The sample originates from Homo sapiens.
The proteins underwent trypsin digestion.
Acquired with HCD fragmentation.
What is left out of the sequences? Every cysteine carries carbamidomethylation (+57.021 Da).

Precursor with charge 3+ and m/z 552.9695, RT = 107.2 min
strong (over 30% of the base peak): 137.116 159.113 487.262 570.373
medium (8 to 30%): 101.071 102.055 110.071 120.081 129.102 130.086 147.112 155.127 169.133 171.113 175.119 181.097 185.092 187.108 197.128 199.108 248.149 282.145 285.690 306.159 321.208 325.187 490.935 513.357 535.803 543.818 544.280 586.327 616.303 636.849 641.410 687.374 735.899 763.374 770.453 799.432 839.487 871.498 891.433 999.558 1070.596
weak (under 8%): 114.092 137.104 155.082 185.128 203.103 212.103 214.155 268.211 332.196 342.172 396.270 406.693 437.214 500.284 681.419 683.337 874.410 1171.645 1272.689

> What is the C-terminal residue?
K, lysine.

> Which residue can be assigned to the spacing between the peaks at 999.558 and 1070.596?
That is a gap of 71.038, so it matches alanine (A) (residue mass 71.037).

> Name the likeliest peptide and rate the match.
SVPTTTAGATEAGPLRK
Confidence in the match: 0.99

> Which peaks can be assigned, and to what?
imm E = 102.055, y1-H2O = 129.102, y1-NH3 = 130.086, y1 = 147.112, a2 = 159.113, b2 = 187.108, y5^2+ = 285.690, y6^2+ = 321.208, y15^3+ = 490.935, y10^2+ = 500.284, y4 = 513.357, y11^2+ = 535.803, y5 = 570.373, y12^2+ = 586.327, y13^2+ = 636.849, y6 = 641.410, y14^2+ = 687.374, y15^2+ = 735.899, y7 = 770.453, y8 = 871.498, y10 = 999.558, y11 = 1070.596, y12 = 1171.645, y13 = 1272.689